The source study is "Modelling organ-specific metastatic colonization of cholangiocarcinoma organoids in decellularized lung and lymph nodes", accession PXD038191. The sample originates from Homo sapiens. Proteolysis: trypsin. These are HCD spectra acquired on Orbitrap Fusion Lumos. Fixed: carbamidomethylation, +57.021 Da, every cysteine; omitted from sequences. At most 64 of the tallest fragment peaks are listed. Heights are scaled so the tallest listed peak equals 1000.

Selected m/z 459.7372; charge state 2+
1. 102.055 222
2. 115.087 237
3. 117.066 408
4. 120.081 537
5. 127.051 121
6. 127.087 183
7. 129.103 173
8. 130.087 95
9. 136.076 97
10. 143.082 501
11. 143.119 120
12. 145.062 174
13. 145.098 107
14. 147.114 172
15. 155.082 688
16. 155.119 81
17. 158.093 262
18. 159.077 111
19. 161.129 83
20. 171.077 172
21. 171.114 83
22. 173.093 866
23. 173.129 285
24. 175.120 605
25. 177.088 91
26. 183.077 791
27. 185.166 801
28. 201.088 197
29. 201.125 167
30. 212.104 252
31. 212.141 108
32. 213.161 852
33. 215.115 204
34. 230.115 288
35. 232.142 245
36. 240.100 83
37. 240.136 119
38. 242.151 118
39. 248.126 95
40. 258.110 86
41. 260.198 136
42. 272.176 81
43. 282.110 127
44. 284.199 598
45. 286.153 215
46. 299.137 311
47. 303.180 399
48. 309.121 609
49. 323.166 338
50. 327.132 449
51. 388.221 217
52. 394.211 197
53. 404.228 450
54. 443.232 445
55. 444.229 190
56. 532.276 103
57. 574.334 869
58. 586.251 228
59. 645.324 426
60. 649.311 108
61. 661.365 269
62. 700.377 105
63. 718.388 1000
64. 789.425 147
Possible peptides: {"EAGSLGTAGR": "99%"}
Chemical formula: C36H63N13O15
Mass error: +3.5 ppm
Matched intensity: 49%
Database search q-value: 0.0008
Source protein: Protein Wnt-2 (WNT2, P09544)
Measured neutral mass: 917.460 Da
Fragment annotation: 175.120 is y1 +R, 232.142 is y2 +G, 303.180 is y3 +A, 404.228 is y4 +T, 574.334 is y6 +LG, 661.365 is y7 +S, 718.388 is y8 +G, 789.425 is y9 +A, 201.088 is b2 +EA, 258.110 is b3 +G, 158.093 is y1-NH3, 215.115 is y2-NH3, 286.153 is y3-NH3, 700.377 is y8-H2O, 183.077 is b2-H2O, 240.100 is b3-H2O, 327.132 is b4-H2O, 102.055 is a1, 173.093 is a2, 230.115 is a3, 117.066 is internal-GS-CO, 127.051 is internal-GS-H2O, 143.119 is internal-LG-CO, 145.062 is internal-GS, 159.077 is internal-GT, 171.114 is internal-LG, 173.129 is internal-SL-CO, 201.125 is internal-SL